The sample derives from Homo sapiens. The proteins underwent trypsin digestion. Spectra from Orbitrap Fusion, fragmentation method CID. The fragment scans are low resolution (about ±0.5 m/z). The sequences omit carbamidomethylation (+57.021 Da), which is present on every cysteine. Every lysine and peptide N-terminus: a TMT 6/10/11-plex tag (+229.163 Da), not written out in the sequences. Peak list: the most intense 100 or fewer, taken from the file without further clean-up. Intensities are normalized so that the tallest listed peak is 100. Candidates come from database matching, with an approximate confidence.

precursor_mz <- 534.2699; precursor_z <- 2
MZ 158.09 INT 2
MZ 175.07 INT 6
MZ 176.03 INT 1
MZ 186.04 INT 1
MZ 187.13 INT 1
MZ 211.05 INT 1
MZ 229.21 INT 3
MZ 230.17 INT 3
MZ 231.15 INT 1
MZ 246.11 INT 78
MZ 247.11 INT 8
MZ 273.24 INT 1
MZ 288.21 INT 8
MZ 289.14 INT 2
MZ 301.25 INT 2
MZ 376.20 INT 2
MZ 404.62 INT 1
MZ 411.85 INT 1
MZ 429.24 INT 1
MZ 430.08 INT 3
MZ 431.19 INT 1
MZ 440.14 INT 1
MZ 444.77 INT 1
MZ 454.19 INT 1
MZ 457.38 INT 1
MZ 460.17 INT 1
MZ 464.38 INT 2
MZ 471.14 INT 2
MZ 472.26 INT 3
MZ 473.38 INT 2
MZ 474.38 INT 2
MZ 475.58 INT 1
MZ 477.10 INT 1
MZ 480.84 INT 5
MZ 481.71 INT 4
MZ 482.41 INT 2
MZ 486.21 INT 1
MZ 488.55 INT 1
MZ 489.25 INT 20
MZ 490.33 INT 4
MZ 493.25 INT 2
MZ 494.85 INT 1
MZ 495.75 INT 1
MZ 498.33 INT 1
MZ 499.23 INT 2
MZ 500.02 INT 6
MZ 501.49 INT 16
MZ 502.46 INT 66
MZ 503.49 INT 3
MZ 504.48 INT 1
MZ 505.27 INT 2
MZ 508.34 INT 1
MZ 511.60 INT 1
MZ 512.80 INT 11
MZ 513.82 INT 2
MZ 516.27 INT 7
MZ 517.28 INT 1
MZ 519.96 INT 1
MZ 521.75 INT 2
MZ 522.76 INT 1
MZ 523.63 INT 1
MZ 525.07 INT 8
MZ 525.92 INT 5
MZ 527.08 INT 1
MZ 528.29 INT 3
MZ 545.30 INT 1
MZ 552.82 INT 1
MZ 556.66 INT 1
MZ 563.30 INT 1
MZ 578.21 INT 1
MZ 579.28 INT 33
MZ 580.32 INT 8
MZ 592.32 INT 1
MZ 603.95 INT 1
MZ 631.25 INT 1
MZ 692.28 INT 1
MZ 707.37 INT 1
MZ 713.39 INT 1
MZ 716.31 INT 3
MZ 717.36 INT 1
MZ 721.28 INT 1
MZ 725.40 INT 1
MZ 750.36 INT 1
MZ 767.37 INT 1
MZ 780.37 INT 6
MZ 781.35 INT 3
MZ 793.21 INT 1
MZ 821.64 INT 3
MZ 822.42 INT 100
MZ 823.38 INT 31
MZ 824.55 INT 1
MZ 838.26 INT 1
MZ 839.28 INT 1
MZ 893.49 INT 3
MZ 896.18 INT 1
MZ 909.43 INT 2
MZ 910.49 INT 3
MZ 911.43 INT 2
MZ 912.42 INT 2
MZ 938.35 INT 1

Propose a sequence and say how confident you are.
AYDQDAR
Confidence: 99%

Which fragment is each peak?
822.42: b5+
246.11: y2+
579.28: b3+
823.38: b5+ 13C
489.25: y4+
580.32: b3+ 13C
525.07: parent-H2O++
175.07: y1+
490.33: y4+ 13C
893.49: b6+
229.21: y2-NH3+
472.26: y4-NH3+
471.14: y4-H2O+

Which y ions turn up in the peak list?
y1, y2 and y4.

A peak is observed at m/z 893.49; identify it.
The signal at m/z 893.49 is annotated b6+: the first 6 residues (AYDQDA), charge 1+.

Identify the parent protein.
Teneurin-4 (TENM4, Q6N022), residues 47 to 53.